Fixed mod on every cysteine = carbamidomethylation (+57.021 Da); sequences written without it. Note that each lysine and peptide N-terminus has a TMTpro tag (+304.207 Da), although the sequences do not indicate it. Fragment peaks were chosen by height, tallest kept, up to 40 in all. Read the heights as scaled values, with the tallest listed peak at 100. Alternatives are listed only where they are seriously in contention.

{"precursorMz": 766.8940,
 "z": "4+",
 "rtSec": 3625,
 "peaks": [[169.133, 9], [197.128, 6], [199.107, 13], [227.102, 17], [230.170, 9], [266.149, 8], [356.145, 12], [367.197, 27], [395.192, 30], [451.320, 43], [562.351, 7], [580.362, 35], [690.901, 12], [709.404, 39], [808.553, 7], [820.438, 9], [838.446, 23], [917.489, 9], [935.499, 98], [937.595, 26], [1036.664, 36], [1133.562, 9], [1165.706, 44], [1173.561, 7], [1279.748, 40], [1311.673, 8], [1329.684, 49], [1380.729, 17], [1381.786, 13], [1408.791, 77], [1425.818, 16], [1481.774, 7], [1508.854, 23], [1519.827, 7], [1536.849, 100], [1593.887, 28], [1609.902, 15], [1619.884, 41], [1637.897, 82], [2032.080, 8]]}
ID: AKEVENEQTPVS[Phospho]EPEEEK
Match confidence: 99%
Molecular formula: C110[13C]21H214N25[15N]6O49P
Precursor mass error: -0.1 ppm
Share of listed intensity explained: 83%
Cleavages seen: 13 of 17
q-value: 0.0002
Protein: Band 4.1-like protein 2 (Epb41l2, O70318)
Protein positions: 27-44
Protein's organism: Mus musculus
Fragment ions:
169.133	int PV-CO
197.128	int PV
199.107	int TP
227.102	int EP
356.145	int EPE
451.320	y1
562.351	y2-H2O
580.362	y2
709.404	y3
808.553	b2
820.438	y4-H2O
838.446	y4
917.489	y5-H2O
935.499	y5
937.595	b3
1036.664	b4
1133.562	y7-H3PO4
1165.706	b5
1279.748	b6
1329.684	y9-H3PO4
1408.791	b7
1508.854	a8
1519.827	b8-NH3
1536.849	b8
1609.902	a9
1619.884	b9-H2O
1637.897	b9
2032.080	b13-H3PO4

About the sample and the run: Derived from Mus musculus. The sample was digested using trypsin. Measured on Orbitrap Fusion Lumos.